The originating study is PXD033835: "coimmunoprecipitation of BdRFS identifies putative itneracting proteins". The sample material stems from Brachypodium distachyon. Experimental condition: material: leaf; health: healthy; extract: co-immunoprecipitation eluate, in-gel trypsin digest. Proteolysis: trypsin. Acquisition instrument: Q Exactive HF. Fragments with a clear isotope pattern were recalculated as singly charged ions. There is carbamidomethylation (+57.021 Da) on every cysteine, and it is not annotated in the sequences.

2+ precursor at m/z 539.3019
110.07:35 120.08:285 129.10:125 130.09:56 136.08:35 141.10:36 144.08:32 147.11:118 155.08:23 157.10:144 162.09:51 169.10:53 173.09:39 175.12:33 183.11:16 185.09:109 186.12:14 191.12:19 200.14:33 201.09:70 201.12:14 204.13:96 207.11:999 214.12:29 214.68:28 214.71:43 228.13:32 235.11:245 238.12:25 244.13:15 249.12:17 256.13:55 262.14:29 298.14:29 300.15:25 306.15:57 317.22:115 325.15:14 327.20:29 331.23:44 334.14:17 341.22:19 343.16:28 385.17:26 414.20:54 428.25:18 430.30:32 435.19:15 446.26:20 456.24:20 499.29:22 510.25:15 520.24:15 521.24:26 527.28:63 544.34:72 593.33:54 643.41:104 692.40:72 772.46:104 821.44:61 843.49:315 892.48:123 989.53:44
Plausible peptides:
#1 SFAEVNILGK 99%
Precursor mass error: +2.4 ppm
Share of listed intensity explained: 68%
Backbone bonds with an ion: 8 of 9
Taxon: Brachypodium distachyon
Measured neutral mass: 1076.589 Da
Matched peaks: Imm-F 120.08; y1-H2O 129.10; y1-NH3 130.09; y1 147.11; internal-AE-CO 173.09; y2-H2O 186.12; internal-NI-CO 200.14; internal-AE 201.09; y2 204.13; a2 207.11; internal-VN 214.12; internal-NI 228.13; b2 235.11; internal-AEV 300.15; b3 306.15; y3 317.22; internal-EVN-H2O 325.15; internal-VNI 327.20; internal-NIL 341.22; internal-EVN 343.16; internal-AEVN 414.20; y4 430.30; b4 435.19; internal-EVNI 456.24; y5 544.34; y6 643.41; y7 772.46; y8 843.49